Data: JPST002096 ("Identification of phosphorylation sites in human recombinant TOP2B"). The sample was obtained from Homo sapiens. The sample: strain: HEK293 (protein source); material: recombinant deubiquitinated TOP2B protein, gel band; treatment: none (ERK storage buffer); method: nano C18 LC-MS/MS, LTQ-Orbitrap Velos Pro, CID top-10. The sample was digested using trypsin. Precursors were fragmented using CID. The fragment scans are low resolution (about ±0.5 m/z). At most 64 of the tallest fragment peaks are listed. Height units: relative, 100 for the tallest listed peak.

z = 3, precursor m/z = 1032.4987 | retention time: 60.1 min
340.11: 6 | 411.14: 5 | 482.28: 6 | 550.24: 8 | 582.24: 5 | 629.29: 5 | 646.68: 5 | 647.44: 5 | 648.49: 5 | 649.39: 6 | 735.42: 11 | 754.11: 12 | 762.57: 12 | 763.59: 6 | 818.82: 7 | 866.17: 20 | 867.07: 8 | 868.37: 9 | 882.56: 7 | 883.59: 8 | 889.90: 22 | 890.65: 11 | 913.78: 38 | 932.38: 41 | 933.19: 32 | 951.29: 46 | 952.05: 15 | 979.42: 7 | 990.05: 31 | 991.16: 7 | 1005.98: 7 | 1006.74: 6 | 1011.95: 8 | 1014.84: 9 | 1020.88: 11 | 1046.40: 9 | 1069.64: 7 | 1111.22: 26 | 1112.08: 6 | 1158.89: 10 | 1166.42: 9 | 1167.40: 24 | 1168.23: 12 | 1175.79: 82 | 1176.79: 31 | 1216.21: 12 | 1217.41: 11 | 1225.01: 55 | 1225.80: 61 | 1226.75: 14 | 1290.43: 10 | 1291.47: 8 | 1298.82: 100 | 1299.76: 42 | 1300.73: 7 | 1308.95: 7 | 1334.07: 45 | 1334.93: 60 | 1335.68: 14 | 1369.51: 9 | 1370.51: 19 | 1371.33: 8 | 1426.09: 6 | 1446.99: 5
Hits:
1) EDLAAFVEELDKVESQ[+0.9840]EREDVLAGMSGK (85%)
2) anything else (15%)
PTMs: deamidation on Q16 | Molecular formula: C131H211N33O51S | Calculated monoisotopic mass: 3094.4652 Da | Explained intensity: 57% | Backbone bonds with an ion: 16 of 27 | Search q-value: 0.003 | Source protein: DNA topoisomerase 2-beta (TOP2B, Q02880) | Position in protein: 1187-1214 | Protein's organism: Homo sapiens | Neutral mass: 3094.474 Da | Order taken from the database: E1-D2, S15-D20, V21-L22, A23-S26, G27-K28
Labelled peaks: b3-18 = 340.11 | b4-18 = 411.14 | b5-18 = 482.28 | y6 = 550.24 | b6-18 = 629.29 | b6 = 647.44 | y14^2 = 754.11 | y8 = 762.57 | y8 13C = 763.59 | y15^2 = 818.82 | y23^3 = 866.17 | y16^2 = 868.37 | y24^3 = 889.90 | y25^3 = 913.78 | y17^2 = 932.38 | y26^3 = 951.29 | y18^2 = 990.05 | y19^2 = 1046.40 | y20^2 = 1111.22 | b20-18^2 or b20-17^2 = 1158.89 | b20^2 = 1167.40 | y21^2 = 1175.79 | y22-18^2 = 1216.21 | y22^2 = 1225.01 | y23^2 = 1298.82 | y24^2 = 1334.07 | y25^2 = 1369.51 | y26^2 = 1426.09 | b26^2 = 1446.99